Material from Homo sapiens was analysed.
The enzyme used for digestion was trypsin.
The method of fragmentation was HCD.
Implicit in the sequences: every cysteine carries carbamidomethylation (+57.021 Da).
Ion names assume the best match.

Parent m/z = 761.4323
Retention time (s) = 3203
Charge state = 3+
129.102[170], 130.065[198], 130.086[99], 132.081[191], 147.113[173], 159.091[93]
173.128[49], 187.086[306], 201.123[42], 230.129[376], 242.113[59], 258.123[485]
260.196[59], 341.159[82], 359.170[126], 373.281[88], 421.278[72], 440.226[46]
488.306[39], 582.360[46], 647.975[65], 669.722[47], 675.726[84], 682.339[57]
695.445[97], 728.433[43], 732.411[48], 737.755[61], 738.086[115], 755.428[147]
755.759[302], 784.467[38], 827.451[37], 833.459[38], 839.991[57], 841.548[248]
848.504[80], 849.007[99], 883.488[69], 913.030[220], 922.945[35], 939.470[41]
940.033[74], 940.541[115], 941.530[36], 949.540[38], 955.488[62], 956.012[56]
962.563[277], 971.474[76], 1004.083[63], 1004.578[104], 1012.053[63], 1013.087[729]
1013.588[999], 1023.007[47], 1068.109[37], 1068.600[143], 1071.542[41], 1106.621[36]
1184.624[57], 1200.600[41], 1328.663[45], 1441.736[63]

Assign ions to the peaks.
147.113 (y1), 260.196 (y2), 373.281 (y3), 488.306 (y4), 841.548 (y7), 421.278 (y7++), 784.467 (y13++), 848.504 (y14++), 913.030 (y15++), 962.563 (y16++), 1013.087 (y17++), 675.726 (y17+++), 737.755 (y18+++), 258.123 (b2), 359.170 (b3), 1071.542 (b9), 1200.600 (b10), 1328.663 (b11), 1441.736 (b12), 1012.053 (b17++), 1068.600 (b18++), 129.102 (y1-H2O), 130.086 (y1-NH3), 839.991 (y14-NH3++), 1004.083 (y17-H2O++), 1004.578 (y17-NH3++), 341.159 (b3-H2O), 440.226 (b4-H2O), 230.129 (a2), 755.428 (precursor-H2O+++), 755.759 (precursor-NH3+++), 173.128 (int. TV-CO), 201.123 (int. TV), 582.360 (int. PKKDI), 695.445 (int. PKKDII), 159.091 (imm(W)), 738.086 (y18+++ iso1), 849.007 (y14++ iso1), 1013.588 (y17++ iso1)

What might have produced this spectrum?
AWTVEQLRSEQLPKKDIIK, probability 99%